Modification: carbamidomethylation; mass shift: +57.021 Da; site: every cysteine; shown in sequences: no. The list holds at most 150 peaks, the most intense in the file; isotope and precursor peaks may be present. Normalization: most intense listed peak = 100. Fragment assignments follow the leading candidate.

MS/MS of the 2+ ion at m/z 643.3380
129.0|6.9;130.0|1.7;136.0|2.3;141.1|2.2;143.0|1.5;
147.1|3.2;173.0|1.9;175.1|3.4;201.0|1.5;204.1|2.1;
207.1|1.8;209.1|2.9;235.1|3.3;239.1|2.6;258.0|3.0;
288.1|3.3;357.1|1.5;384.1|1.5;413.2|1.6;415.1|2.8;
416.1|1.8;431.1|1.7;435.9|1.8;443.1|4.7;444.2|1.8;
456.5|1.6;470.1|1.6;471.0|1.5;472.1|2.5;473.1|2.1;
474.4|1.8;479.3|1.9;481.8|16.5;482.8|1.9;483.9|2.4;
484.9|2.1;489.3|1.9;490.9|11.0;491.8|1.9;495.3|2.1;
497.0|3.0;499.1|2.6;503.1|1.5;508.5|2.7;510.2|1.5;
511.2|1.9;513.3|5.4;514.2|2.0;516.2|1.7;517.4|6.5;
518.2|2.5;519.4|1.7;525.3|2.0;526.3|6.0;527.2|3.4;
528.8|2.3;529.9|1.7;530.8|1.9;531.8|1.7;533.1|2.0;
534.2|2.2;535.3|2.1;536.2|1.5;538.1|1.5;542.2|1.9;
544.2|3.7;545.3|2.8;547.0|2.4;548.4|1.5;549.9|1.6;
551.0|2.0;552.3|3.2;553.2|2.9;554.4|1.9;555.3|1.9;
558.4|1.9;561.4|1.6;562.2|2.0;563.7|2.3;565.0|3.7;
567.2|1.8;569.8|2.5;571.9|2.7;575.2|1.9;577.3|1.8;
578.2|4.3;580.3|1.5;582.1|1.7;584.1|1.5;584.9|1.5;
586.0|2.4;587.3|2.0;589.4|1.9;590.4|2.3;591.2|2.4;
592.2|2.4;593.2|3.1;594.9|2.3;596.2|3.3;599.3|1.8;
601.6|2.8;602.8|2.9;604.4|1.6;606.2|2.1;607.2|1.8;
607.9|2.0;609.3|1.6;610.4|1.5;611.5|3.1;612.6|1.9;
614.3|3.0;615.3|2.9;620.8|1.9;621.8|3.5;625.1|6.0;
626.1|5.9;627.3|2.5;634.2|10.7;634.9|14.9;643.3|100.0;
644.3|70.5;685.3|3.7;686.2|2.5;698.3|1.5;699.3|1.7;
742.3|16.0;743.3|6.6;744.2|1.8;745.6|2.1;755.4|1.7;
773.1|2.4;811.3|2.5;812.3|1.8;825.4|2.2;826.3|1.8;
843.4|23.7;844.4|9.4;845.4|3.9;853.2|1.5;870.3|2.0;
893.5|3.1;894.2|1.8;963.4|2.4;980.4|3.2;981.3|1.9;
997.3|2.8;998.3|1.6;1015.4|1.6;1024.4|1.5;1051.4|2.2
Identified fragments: y1 at 175.1 | a2 at 207.1 | b2 at 235.1 | b3-H2O at 288.1 | a4 at 415.1 | b4 at 443.1 | b4 M+1 at 444.2 | y10-H2O++ at 481.8 | y10++ at 490.9 | y5 at 513.3 | y5 M+1 at 514.2 | a5 at 516.2 | b5 at 544.2 | y6-H2O at 596.2 | y6 at 614.3 | precursor-H2O++ at 634.2 | y7 at 685.3 | y8 at 742.3 | y8 M+1 at 743.3 | y9-H2O at 825.4 | y9 at 843.4 | y9 M+1 at 844.4 | b9 at 870.3 | y10-NH3 at 963.4 | y10 at 980.4 | y10 M+1 at 981.3 | y11 at 1051.4
Potential peptides:
#1 YAAHTGATPIAGR - 99%
Molecular formula: C56H88N18O17
Precursor error: +3.1 ppm
Matched intensity: 25%
Protein match: Small ribosomal subunit protein uS2 (A0A913XE13)
Species: Exaiptasia diaphana
Neutral mass: 1284.661 Da
Residues whose order the peaks leave open: Y1-A2, I10-G12

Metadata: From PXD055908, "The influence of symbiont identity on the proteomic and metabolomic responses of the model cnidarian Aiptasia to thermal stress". The sample was obtained from Exaiptasia diaphana. Sample details: material: host tissue fraction (symbionts removed). The sample was digested using trypsin. MS instrument: Orbitrap Fusion Lumos | fragmentation: HCD. MS2 resolution: low (0.5 m/z tolerance).